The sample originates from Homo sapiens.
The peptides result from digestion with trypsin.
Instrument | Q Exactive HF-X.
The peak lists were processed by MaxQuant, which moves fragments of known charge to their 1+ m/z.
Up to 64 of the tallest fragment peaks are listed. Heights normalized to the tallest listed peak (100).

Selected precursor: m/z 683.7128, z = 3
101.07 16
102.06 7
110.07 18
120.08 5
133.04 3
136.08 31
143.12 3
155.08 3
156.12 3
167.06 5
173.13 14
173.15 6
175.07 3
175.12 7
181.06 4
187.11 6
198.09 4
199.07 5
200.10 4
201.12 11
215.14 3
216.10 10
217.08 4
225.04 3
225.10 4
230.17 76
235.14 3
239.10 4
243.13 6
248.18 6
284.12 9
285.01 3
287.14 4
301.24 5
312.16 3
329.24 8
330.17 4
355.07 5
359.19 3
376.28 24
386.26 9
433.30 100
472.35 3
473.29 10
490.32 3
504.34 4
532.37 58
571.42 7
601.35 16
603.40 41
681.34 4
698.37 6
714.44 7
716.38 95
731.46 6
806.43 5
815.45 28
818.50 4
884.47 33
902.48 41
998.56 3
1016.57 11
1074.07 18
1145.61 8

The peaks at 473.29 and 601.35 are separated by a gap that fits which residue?
Here the gap is 128.06, a match for glutamine (Q) with its residue mass of 128.06.

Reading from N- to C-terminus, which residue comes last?
K = lysine.

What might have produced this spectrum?
[TMT6plex]-VGSQDVSLESSQAVGK[TMT6plex]
Certainty: confident, 99%

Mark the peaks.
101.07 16 imm. Q
102.06 7 imm. E
110.07 18 none
120.08 5 none
133.04 3 none
136.08 31 none
143.12 3 none
155.08 3 none
156.12 3 none
167.06 5 none
173.13 14 internal SL-CO
173.15 6 none
175.07 3 internal SS
175.12 7 none
181.06 4 none
187.11 6 internal VS
198.09 4 internal SQ-H2O
199.07 5 internal ES-H2O
200.10 4 internal QA
201.12 11 internal SL
215.14 3 internal LE-CO
216.10 10 internal SQ
217.08 4 internal ES
225.04 3 none
225.10 4 none
230.17 76 cleaved tag
235.14 3 none
239.10 4 none
243.13 6 internal LE
248.18 6 none
284.12 9 none
285.01 3 none
287.14 4 internal SQA
301.24 5 a1
312.16 3 internal SLE-H2O
329.24 8 b1
330.17 4 internal SLE
355.07 5 none
359.19 3 none
376.28 24 y1
386.26 9 b2
433.30 100 y2
472.35 3 none
473.29 10 b3
490.32 3 none
504.34 4 none
532.37 58 y3
571.42 7 none
601.35 16 b4
603.40 41 y4
681.34 4 none
698.37 6 b5-H2O
714.44 7 y5-NH3
716.38 95 b5
731.46 6 y5
806.43 5 none
815.45 28 b6
818.50 4 y6
884.47 33 b7-H2O
902.48 41 b7
998.56 3 none
1016.57 11 y8-H2O
1074.07 18 none
1145.61 8 none

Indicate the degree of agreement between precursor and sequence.
Calculation gives m/z 683.7125, hence an error of +0.5 ppm.

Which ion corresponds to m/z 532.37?
mz=532.37; ion=y3; description=the last 3 residues (VGK), charge 1+

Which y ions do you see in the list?
y1, y2, y3, y4, y5 and y6.

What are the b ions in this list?
b1, b2, b3, b4, b5, b6 and b7.